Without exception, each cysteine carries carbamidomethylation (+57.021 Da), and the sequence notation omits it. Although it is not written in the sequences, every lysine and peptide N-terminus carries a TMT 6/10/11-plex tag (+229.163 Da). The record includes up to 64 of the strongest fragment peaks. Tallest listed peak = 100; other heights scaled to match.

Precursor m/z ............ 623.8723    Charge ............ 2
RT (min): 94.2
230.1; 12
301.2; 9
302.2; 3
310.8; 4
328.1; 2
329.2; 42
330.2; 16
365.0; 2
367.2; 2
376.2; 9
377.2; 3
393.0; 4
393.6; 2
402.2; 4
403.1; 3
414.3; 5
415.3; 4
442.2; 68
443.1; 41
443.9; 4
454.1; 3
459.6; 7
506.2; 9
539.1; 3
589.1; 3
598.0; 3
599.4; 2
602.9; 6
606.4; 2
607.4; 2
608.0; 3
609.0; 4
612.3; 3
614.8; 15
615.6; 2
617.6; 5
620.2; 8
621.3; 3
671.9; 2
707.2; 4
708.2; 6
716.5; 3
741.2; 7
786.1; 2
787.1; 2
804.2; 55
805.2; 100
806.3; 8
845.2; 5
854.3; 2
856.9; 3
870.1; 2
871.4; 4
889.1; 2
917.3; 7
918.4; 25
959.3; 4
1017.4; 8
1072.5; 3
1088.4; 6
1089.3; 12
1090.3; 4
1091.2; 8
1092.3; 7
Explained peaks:
741.2  y6
854.3  y7 +L
393.0  b1 +Y
506.2  b2 +L
845.2  b5 +PLE
959.3  b6 +N
1072.5  b7 +L
365.0  a1
614.8  prec-H2O 2+
Peptide: YLPLENLR
Certainty: fairly high
Lower-ranked matches: n/a
Elemental formula: C55[13C]4H96N13[15N]O15 | Monoisotopic mass: 1245.7284 Da | Precursor mass error: +1.3 ppm | Explained intensity: 9% | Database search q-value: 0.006 | Protein: Receptor tyrosine-protein kinase erbB-4 (Erbb4, Q61527) | Residues: 96-103 | Protein's organism: Mus musculus | Precursor neutral mass: 1245.730 Da

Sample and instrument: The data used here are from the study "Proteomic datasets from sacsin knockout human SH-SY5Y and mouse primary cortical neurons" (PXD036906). The sample derives from Mus musculus. Enzyme: trypsin. Fragmentation by CID. Expect fragment mass errors of up to 0.5 m/z.